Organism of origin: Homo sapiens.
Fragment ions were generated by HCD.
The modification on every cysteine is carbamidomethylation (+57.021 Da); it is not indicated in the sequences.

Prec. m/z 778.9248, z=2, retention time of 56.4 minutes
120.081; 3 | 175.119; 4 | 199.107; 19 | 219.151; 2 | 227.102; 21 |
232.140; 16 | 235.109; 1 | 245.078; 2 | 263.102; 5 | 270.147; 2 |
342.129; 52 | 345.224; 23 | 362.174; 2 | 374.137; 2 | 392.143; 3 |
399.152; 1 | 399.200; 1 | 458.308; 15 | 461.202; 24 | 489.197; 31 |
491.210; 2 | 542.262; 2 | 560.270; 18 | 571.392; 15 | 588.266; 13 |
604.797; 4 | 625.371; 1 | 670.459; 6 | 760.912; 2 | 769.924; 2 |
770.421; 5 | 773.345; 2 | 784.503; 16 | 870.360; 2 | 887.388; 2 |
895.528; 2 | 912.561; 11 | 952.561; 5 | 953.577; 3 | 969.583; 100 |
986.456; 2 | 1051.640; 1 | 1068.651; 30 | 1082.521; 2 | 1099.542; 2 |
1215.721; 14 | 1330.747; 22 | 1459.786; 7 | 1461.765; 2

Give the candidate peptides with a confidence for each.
{"PEDFVGQNVLILGR": "99%"}

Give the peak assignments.
120.08 F immonium, 175.12 y1, 199.11 a2, 227.10 b2, 232.14 y2, 235.11 internal-DF-CO, 245.08 internal-ED, 263.10 internal-DF, 342.13 b3, 345.22 y3, 374.14 internal-EDF-H2O, 392.14 internal-EDF, 399.20 internal-VGQN, 458.31 y4, 461.20 a4, 489.20 b4, 491.21 internal-EDFV, 560.27 a5, 571.39 y5, 588.27 b5, 670.46 y6, 769.92 parent-H2O++, 770.42 parent-H2O++ isotope, 773.35 b7, 784.50 y7, 870.36 b8-NH3, 887.39 b8, 895.53 y8-NH3, 912.56 y8, 952.56 y9-NH3, 969.58 y9, 986.46 b9, 1068.65 y10, 1082.52 b10-NH3, 1099.54 b10, 1215.72 y11, 1330.75 y12, 1459.79 y13